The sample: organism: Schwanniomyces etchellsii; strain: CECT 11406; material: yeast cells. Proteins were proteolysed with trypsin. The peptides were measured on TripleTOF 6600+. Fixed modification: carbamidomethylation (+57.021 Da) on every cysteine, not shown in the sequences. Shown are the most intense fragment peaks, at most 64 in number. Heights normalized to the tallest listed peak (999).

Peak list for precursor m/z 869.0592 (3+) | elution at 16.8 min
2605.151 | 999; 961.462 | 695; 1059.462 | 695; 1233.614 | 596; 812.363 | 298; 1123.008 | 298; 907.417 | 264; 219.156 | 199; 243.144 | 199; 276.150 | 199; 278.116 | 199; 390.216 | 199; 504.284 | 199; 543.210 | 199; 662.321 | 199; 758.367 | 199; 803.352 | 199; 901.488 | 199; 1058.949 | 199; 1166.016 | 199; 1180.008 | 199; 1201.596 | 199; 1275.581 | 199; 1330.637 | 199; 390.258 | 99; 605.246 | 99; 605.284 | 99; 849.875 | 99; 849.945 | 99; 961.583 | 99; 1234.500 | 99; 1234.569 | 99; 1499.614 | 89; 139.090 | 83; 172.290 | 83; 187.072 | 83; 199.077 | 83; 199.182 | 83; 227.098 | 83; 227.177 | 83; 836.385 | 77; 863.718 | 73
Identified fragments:
m/z 961.46: y8
m/z 1275.58: y11
m/z 849.88: y14 2+
m/z 1058.95: y18 2+
m/z 1123.01: y19 2+
m/z 1180.01: y20 2+
m/z 907.42: b8
m/z 2605.15: parent
m/z 390.22: int FNK
ID: VFNKSDSEFFENAEPEKSEDEK (high)
Modifications: none
Chemical formula: C113H165N27O44
Monoisotopic mass: 2604.1504 Da
Share of listed intensity explained: 36%
Bonds covered: 6 of 21
Residues whose order the peaks leave open: V1-F2, S5-E8, F9-E11, N12-E14, P15-K22